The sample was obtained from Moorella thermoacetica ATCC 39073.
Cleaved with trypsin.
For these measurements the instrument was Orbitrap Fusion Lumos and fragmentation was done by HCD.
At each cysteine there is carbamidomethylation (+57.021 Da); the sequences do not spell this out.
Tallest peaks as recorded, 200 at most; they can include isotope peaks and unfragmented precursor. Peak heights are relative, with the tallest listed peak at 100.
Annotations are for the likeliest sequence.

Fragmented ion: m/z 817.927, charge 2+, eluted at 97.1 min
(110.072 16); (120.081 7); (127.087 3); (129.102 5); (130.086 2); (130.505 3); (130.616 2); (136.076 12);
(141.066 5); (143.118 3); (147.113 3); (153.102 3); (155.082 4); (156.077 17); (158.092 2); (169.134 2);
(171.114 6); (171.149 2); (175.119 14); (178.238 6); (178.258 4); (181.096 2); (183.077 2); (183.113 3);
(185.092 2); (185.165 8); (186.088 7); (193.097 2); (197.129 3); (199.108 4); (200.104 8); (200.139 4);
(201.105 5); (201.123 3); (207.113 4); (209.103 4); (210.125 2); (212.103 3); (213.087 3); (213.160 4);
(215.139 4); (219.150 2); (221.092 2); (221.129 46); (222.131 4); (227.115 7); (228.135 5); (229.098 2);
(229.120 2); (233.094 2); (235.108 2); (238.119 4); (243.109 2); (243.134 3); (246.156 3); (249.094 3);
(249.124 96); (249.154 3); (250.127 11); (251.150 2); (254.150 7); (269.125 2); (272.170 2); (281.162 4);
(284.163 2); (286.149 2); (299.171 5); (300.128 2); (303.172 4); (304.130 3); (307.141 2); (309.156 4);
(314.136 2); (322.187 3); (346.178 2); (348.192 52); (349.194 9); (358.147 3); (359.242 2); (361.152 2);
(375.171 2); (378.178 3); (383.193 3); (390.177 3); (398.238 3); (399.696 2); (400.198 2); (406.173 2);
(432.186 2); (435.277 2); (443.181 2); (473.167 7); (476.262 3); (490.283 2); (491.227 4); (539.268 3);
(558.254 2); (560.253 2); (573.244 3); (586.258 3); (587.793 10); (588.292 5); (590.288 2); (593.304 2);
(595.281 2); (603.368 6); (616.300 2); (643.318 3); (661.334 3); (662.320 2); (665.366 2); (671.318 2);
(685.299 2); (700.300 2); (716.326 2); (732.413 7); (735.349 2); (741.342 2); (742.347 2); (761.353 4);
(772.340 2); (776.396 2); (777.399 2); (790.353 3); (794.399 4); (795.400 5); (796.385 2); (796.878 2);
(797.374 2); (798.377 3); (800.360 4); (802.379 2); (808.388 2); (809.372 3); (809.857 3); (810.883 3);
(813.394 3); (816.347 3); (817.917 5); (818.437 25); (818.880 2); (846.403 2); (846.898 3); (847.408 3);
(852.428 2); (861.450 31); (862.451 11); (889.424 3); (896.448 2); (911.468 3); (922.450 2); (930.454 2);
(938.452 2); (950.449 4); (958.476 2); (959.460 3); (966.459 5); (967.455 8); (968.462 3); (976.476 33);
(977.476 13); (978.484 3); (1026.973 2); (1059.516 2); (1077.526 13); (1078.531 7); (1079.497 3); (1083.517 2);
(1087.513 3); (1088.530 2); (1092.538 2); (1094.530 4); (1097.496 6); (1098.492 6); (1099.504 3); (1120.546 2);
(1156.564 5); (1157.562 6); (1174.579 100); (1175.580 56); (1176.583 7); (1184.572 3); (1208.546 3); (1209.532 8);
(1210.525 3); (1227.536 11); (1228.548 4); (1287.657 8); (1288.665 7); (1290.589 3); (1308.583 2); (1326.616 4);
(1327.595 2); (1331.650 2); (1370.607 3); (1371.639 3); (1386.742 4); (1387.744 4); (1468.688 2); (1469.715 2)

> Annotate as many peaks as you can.
- y1, 175.119
- y2, 246.156
- y3, 359.242
- y4, 490.283
- y5, 603.368
- y6, 732.413
- y7, 861.450
- y8, 976.476
- y9, 1077.526
- y9 2+, 539.268
- y10, 1174.579
- y10 2+, 587.793
- y11, 1287.657
- y12, 1386.742
- b2, 249.124
- b3, 348.192
- y1-NH3, 158.092
- y8-H2O, 958.476
- y8-NH3, 959.460
- y9-H2O, 1059.516
- y10-H2O, 1156.564
- y10-NH3, 1157.562
- a2, 221.129
- int. PT-CO, 171.114
- int. PT-H2O, 181.096
- int. VI-CO, 185.165
- int. PT, 199.108
- int. VI, 213.160
- int. EL-CO, 215.139
- int. EL, 243.134
- int. PTN(+0.98), 314.136
- int. PTN(+0.98)E, 443.181
- F immonium, 120.081
- a2 M+1, 222.131
- b2 M+1, 250.127
- b3 M+1, 349.194
- y10 2+ M+1, 588.292
- y7 M+1, 862.451
- y8 M+1, 977.476
- y8 M+2, 978.484
- y9 M+1, 1078.531
- y10 M+1, 1175.580
- y10 M+2, 1176.583
- y11 M+1, 1288.665
- y12 M+1, 1387.744

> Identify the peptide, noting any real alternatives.
TFVIPTN(+0.98)EELMIAR
Chance of being right: 0.99